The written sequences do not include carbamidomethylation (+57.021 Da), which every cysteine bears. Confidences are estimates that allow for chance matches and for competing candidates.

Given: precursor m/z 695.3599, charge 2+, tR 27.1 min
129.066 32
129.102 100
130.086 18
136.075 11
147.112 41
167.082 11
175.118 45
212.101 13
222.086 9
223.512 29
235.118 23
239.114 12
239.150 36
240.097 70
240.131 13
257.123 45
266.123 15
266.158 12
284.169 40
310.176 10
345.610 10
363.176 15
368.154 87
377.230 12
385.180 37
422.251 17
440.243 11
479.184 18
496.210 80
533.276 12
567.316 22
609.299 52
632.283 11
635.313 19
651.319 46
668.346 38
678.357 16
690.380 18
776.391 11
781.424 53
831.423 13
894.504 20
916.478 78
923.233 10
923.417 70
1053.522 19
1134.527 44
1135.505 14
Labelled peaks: 129.102 (y1-H2O) | 130.086 (y1-NH3) | 147.112 (y1) | 212.101 (a2) | 222.086 (b2-H2O) | 240.097 (b2) | 257.123 (internal-QQ) | 266.123 (internal-QH) | 266.158 (y2-H2O) | 284.169 (y2) | 368.154 (b3) | 385.180 (internal-QQQ) | 479.184 (b4-NH3) | 496.210 (b4) | 567.316 (y9-NH3^2+) | 609.299 (b5) | 651.319 (y5-NH3) | 668.346 (y5) | 781.424 (y6) | 894.504 (y7)
Match: [Gln->pyro-Glu]-QQQQLIQQQHK
Probability: 0.50
Other contenders: [Gln->pyro-Glu]-QQQQLLQQQHK (confidence 0.50)
Leucine and isoleucine cannot be told apart here.
Precursor neutral mass: 1388.705 Da

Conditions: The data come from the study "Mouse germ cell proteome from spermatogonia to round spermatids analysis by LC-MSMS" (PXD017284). The sample is from Mus musculus. Sample conditions: material: male germ cells; fraction: fraction 2. The proteins had been digested by trypsin. Instrument = Q Exactive HF; fragmentation = HCD.